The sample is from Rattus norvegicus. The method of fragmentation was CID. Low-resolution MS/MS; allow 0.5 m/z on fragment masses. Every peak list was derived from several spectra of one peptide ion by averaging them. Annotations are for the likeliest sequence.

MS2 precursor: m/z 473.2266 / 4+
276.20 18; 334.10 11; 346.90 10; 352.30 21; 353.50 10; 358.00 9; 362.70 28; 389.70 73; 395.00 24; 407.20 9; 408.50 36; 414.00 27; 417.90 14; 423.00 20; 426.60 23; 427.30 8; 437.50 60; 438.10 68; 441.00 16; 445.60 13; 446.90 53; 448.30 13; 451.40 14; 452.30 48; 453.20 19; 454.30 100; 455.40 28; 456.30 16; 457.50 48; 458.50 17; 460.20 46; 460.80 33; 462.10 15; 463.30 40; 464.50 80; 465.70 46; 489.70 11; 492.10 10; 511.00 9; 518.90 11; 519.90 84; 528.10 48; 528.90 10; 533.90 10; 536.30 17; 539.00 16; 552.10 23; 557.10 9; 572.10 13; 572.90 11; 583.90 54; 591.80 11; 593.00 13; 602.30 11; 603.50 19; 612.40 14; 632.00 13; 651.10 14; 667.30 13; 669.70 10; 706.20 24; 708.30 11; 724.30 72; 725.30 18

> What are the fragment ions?
276.20 is y2 +TR | 552.10 is y4 +EM[+15.9949] | 667.30 is y5 +D | 724.30 is y6 +G | 454.30 is b9^2+ | 519.90 is b10^2+ +M | 583.90 is b11^2+ +Q | 612.40 is b12^2+ +G | 389.70 is b8^2+ or b11^3+ | 725.30 is y6 M+1

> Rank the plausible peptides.
1. KIHGGSVVEMQGDEM[+15.9949]TR	very high

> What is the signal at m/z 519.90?
Assignment for m/z 519.90: b10^2+, i.e. the first 10 residues (KIHGGSVVEM), charge 2+.

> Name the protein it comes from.
Isocitrate dehydrogenase [NADP] cytoplasmic (Idh1, P41562), residues 4 to 20.

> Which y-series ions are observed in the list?
y2, y4, y5 and y6.

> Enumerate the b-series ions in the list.
b9, b10, b11 and b12.